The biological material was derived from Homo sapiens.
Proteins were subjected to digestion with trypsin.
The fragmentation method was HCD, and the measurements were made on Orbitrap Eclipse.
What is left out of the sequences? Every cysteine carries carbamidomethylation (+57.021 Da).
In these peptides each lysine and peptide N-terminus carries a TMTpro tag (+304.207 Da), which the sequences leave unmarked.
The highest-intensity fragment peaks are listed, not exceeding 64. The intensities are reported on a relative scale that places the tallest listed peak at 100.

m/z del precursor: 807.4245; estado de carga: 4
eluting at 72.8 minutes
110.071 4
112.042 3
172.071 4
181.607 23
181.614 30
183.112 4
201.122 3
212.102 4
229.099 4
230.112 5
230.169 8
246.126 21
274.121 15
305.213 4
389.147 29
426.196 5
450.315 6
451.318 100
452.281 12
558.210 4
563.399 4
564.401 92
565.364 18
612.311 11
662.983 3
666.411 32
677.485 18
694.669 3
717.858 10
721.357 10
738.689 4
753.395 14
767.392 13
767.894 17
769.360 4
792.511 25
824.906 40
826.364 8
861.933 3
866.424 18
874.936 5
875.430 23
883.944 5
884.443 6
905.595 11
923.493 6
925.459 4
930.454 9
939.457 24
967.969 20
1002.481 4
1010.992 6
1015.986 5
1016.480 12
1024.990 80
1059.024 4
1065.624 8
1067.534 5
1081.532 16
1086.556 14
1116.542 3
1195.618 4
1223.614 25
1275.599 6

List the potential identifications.
FLTPCYHPNVDTQGNICLDILK
ID confidence: 99%

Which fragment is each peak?
y1 451.32; y2 564.40; y3 677.49; y4 792.51; y5 905.60; y6 1065.62; b1 452.28; b2 565.36; b3 666.41; b5 923.49; b6 1086.56; b7 1223.61; b7++ 612.31; b9++ 717.86; b10++ 767.39; b11++ 824.91; b12++ 875.43; b13++ 939.46; b14++ 967.97; b15++ 1024.99; b16++ 1081.53; b19++ 1275.60; b12-H2O++ 866.42; b13-H2O++ 930.45; b15-H2O++ 1015.99; b15-NH3++ 1016.48; a7 1195.62; internal GN 172.07; internal PN 212.10; internal TQ 230.11; internal IC-CO 246.13; internal IC 274.12; internal CLD 389.15; internal PNVD 426.20; internal PCYH 558.21; imm(H) 110.07; intact tag 305.21; b10++ 13C 767.89

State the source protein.
Ubiquitin-conjugating enzyme E2 C (UBE2C, O00762), residues 98 to 119.

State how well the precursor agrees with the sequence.
The m/z calculates to 807.4276, so the error is -3.8 ppm.

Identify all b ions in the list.
b1, b2, b3, b5, b6, b7, b9, b10, b11, b12, b13, b14, b15, b16 and b19.

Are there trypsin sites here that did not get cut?
None.